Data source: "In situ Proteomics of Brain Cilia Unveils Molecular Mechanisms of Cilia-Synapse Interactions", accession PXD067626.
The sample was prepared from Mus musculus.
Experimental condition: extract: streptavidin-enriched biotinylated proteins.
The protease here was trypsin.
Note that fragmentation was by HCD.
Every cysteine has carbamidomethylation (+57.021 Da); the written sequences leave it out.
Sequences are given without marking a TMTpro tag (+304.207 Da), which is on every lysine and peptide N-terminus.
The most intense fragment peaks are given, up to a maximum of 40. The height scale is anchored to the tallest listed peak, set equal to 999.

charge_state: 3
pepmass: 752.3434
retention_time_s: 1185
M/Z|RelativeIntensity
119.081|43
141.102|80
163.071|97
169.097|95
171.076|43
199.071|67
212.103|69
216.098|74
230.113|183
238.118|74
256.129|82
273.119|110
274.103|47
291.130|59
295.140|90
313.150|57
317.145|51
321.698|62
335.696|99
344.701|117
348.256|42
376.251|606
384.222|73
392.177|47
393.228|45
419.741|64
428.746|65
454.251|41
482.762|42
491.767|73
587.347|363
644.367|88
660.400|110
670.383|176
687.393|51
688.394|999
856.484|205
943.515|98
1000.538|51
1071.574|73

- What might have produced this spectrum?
  - APNTPASGANGDGSM(ox)SQTQSG, confident

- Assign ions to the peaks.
  * 163.07 = y2
* 291.13 = y3
* 392.18 = y4
* 376.25 = b1
* 587.35 = b3
* 688.39 = b4
* 856.48 = b6
* 943.52 = b7
* 1000.54 = b8
* 1071.57 = b9
* 273.12 = y3-H2O
* 274.10 = y3-NH3
* 670.38 = b4-H2O
* 348.26 = a1
* 660.40 = a4
* 141.10 = int. PA-CO
* 169.10 = int. PA
* 212.10 = int. PN
* 216.10 = int. NT
* 230.11 = int. QT
* 238.12 = int. PAS-H2O
* 256.13 = int. PAS
* 295.14 = int. PNT-H2O
* 313.15 = int. PNT
* 317.15 = int. SQT